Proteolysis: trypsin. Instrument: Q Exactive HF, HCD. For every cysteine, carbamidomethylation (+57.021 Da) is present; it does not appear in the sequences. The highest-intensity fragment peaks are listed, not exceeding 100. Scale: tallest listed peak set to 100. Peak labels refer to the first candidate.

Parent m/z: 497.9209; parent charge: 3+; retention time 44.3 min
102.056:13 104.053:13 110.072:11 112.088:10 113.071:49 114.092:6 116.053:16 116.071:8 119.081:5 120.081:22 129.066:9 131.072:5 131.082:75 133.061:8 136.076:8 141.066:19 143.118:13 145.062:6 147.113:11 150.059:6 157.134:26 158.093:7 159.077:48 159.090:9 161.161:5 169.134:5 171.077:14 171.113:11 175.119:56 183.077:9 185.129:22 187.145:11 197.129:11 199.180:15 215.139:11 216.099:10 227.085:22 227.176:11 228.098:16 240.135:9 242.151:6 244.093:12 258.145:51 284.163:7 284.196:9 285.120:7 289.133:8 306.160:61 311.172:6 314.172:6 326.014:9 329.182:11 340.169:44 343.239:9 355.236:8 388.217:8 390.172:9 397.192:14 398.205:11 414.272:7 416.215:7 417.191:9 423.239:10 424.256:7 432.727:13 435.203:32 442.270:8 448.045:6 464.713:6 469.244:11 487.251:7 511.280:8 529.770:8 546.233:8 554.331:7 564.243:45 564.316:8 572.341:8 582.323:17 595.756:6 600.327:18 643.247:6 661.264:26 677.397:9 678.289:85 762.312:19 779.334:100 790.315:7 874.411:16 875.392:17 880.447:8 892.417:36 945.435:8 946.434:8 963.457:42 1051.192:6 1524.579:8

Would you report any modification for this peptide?
No, none.

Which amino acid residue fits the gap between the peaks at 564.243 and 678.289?
Spacing 114.046 -> asparagine (N), residue mass 114.043.

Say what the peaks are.
y(1) 175.119; y(2) 306.160; y(3) 435.203; y(4) 564.243; y(5) 678.289; y(6) 779.334; y(6)(2+) 390.172; y(7) 892.417; y(8) 963.457; b(2) 159.077; b(5) 416.215; y(1)-NH3 158.093; y(2)-NH3 289.133; y(3)-H2O 417.191; y(4)-H2O 546.233; y(5)-NH3 661.264; y(6)-NH3 762.312; y(7)-H2O 874.411; y(7)-NH3 875.392; y(8)-H2O 945.435; y(8)-NH3 946.434; y(9)-H2O(2+) 529.770; b(2)-H2O 141.066; b(3)-H2O 228.098; b(4)-H2O 285.120; b(5)-H2O 398.205; b(7)-H2O 582.323; a(2) 131.082; a(5) 388.217; int GL-CO 143.118; int SG 145.062; int LA-CO 157.134; int GL 171.113; int LA 185.129; int LT-CO 187.145; int LT-H2O 197.129; int LL-CO 199.180; int LT 215.139; int TN 216.099; int LL 227.176; int SGL-H2O 240.135; int NE 244.093; int SGL 258.145; int GLL 284.196; int LTN-H2O 311.172; int LTN 329.182; int GLLA 355.236; E immonium 102.056; M immonium 104.053; R-NH3 immonium 112.088

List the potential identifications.
GTSGLLALTNEEMR (very strong, 99%)

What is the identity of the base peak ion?
The annotation at m/z 779.334 is y(6), which stands for the last 6 residues (TNEEMR), charge 1+.

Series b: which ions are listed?
b2 and b5.